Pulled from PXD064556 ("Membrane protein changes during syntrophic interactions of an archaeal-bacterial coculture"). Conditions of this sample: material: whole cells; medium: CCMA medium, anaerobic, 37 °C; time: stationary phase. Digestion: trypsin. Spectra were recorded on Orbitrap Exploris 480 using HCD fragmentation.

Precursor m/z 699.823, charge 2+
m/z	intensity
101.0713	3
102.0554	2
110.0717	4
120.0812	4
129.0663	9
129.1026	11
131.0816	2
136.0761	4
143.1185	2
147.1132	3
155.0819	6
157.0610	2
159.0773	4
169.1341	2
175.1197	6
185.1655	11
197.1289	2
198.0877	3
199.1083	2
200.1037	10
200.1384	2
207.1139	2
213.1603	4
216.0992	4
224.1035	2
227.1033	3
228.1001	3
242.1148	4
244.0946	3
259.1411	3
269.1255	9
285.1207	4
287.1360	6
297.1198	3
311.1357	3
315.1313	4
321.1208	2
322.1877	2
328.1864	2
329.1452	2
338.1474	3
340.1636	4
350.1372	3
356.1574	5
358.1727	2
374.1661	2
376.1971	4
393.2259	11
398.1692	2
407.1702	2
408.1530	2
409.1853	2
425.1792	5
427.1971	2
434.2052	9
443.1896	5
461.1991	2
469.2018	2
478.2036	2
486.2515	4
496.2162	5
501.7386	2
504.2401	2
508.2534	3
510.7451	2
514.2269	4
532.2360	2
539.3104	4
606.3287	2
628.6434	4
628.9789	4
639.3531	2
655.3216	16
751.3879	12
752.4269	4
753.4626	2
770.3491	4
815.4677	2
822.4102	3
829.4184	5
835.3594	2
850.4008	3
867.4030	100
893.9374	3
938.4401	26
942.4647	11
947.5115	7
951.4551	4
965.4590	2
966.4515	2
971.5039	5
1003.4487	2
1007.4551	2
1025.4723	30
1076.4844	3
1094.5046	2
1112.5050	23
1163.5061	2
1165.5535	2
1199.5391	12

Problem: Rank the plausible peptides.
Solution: AGASSSAPDFDAFR
Confidence in the match: 99%

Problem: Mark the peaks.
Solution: a2 = 101.0713, immonium F = 120.0812, b2 = 129.0663, int AS-CO = 131.0816, int AS = 159.0773, y1 = 175.1197, int GAS-H2O = 198.0877, b3 = 200.1037, int GAS = 216.0992, a4 = 259.1411, b4-H2O = 269.1255, b4 = 287.1360, y2 = 322.1877, b5-H2O = 356.1574, b5 = 374.1661, y3-NH3 = 376.1971, y3 = 393.2259, y7^2 = 434.2052, b6-H2O = 443.1896, b6 = 461.1991, a7 = 504.2401, y4 = 508.2534, b7-H2O = 514.2269, b7 = 532.2360, y5 = 655.3216, y6 = 770.3491, y7 = 867.4030, y8 = 938.4401, y9-H2O = 1007.4551, y9 = 1025.4723, y10 = 1112.5050, y11 = 1199.5391
Likely also present: QEADTHGLVSLPVPDHLGGR, charge 3, m/z 700.03; its peaks: b3 = 329.1452, y5 = 539.3104, y7 = 751.3879, y9 = 947.5115, b9 = 951.4551